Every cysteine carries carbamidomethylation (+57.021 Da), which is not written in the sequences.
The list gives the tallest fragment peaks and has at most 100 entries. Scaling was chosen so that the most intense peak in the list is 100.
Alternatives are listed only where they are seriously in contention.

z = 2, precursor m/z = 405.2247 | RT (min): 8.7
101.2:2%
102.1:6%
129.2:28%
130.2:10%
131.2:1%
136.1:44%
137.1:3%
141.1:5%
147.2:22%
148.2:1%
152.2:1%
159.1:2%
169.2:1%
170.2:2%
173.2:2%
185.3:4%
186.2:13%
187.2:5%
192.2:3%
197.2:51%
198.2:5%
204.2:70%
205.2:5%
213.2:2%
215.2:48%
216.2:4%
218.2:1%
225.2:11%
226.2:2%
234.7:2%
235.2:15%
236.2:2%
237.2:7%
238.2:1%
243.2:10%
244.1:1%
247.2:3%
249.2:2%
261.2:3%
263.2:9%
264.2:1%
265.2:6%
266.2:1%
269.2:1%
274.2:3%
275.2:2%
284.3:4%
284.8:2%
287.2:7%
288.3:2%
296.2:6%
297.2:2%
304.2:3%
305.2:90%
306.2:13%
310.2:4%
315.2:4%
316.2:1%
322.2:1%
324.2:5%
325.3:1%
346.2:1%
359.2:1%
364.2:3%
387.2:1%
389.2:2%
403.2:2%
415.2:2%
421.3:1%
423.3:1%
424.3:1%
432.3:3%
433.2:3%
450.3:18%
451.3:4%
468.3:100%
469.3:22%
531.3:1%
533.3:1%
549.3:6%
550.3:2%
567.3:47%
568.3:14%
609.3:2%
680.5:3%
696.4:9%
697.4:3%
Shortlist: {"ELVYTGK": 0.99}
Molecular formula: C37H60N8O12 | Precursor mass error: +2.2 ppm | Cleavages seen: 6 of 6 | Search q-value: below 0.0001 | Protein match: Enoyl-CoA hydratase/isomerase (Nmar_1308, A9A2G5) | Protein's organism: Nitrosopumilus maritimus | Order not fixed by the main ion series: none
Assignments: 102.1 a_1, 129.2 y_1-H2O, 136.1 imm(Y), 147.2 y_1, 186.2 y_2-H2O, 204.2 y_2, 215.2 a_2, 225.2 b_2-H2O, 243.2 b_2, 284.3 y_5++, 287.2 y_3-H2O, 305.2 y_3, 324.2 b_3-H2O, 450.3 y_4-H2O, 468.3 y_4, 469.3 y_4 isotope, 549.3 y_5-H2O, 567.3 y_5, 568.3 y_5 isotope, 680.5 y_6

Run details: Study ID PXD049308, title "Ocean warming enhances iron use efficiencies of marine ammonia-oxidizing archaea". Taxon: Nitrosopumilus maritimus SCM1. The sample: strain: SCM1; material: whole cells; medium: trace metal clean medium with 1 mM ammonia. The proteins had been digested by trypsin. Measured on Orbitrap Fusion. Fragment tolerance: 0.5 m/z.